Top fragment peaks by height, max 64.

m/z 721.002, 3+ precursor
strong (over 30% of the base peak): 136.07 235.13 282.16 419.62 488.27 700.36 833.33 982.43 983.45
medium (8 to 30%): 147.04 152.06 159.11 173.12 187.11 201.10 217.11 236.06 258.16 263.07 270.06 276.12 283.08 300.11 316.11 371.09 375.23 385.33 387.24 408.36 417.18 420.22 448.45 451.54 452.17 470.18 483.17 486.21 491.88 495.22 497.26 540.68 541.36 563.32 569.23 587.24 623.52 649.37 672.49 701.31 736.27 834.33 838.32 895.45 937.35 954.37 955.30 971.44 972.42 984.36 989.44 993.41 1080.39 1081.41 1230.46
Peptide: VSIASEVESTASS(ph)PSSSSLQK, leaning; or VSIASEVESTAS(ph)SPSSSSLQK, doubtful
Positional isomers that this scan does not fully resolve.
Observed mass: 2159.984 Da
Annotation (best match):
  147.04 y1+
  159.11 a2+
  187.11 b2+
  282.16 b3-H2O+ or y5++
  300.11 b3+
  371.09 b4+
  417.18 y8++
  495.22 y10-H3PO4++
  569.23 b6-H2O+
  587.24 b6+
  649.37 y6+
  736.27 y7+
  833.33 y8+
  834.33 y8+ iso1
  838.32 b18-H3PO4++
  982.43 y20-H3PO4++ or y9-H2O+
  989.44 y10-H3PO4+
  1230.46 b13-H3PO4+

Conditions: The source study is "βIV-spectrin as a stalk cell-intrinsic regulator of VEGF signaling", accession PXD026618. Sample: Mus musculus. Conditions of this sample: material: endothelial cells; extract: phosphopeptide enrichment, TiO2. The instrument in this experiment was Orbitrap Fusion Lumos. Expect fragment mass errors of up to 0.5 m/z.